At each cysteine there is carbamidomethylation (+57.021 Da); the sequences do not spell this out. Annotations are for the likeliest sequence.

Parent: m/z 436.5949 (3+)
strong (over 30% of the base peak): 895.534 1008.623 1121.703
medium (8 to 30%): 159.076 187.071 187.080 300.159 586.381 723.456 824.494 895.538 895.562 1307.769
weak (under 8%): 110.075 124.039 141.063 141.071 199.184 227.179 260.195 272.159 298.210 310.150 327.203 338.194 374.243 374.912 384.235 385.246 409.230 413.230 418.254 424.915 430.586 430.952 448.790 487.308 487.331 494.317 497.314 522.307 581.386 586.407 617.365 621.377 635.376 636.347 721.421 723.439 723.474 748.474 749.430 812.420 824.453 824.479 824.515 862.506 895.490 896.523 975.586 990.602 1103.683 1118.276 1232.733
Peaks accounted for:
260.195	y2
374.243	y3
487.331	y4
586.381	y5
723.456	y6
824.494	y7
895.534	y8
1008.623	y9
1121.703	y10
187.071	b2
300.159	b3
990.602	y9-18
1103.683	y10-18
1232.733	y11-18
617.365	y11-17^2
159.076	a2
272.159	a3
430.586	parent-18^3
1307.769	parent
298.210	internal LIA
310.150	internal ATH
327.203	internal VIN
Candidate sequences:
- GELIATHVINLK, 0.99
PTMs: none
Formula: C59H102N16O17
Calculated mass: 1306.7609 Da
Precursor error: +1.5 ppm
Cleavages seen: 9 of 11
Taxon: Fasciola hepatica
Neutral mass: 1306.763 Da

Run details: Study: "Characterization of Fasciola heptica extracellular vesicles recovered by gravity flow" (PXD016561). organism=Fasciola hepatica. Recorded for this sample: material: extracellular vesicles from excretory-secretory products; time: adult stage, 5 h culture; extract: gravity flow dialysis isolation. Protease used: trypsin.